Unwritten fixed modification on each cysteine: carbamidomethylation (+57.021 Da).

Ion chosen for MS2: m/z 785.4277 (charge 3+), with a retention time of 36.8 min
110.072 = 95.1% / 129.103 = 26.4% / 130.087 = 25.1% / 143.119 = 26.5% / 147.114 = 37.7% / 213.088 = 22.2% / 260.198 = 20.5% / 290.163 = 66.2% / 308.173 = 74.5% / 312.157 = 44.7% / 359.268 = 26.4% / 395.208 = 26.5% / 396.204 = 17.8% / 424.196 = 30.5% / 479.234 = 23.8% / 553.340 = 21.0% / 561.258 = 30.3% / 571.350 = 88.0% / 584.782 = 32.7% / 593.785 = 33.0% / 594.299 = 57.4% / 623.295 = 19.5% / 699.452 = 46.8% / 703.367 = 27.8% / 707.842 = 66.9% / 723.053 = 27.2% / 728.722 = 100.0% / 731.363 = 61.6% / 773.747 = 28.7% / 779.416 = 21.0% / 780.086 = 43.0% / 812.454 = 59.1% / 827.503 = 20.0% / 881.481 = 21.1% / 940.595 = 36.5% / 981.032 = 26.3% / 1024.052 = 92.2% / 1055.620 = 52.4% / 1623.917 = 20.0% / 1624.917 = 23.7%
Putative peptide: GIHSAQHPETQLDLQKPDVIK
Certainty: 0.99
Chemical formula: C103H168N30O33 | Calculated monoisotopic mass: 2353.2390 Da | Share of listed intensity explained: 87% | Cleavages seen: 15 of 20 | Observed mass: 2353.261 Da | Residues the ladder does not order: G1-I2, A5-Q6, P8-E9, T10-Q11, P17-D18
Identified fragments: y19^3+ 728.722; imm H 110.072; y18^2+ 1024.052; y5 571.350; b3 308.173; b13^2+ 707.842; b3-H2O 290.163; b7 731.363; y14^2+ 812.454; b6 594.299; y9 1055.620; y6 699.452; internal PDV 312.157; y1 147.114; y8 940.595; b11^2+ 593.785; b11-H2O^2+ 584.782; internal HSAQ 424.196; a7 703.367; b4 395.208; a2 143.119; y1-H2O 129.103; y3 359.268; y1-NH3 130.087; b9^2+ 479.234; y14 13C 1624.917; internal PD 213.088; y5-H2O 553.340; parent-H2O^3+ 779.416; y2 260.198; y14 1623.917; y7 827.503

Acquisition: Source organism: Homo sapiens. MS2 fragmentation method: HCD.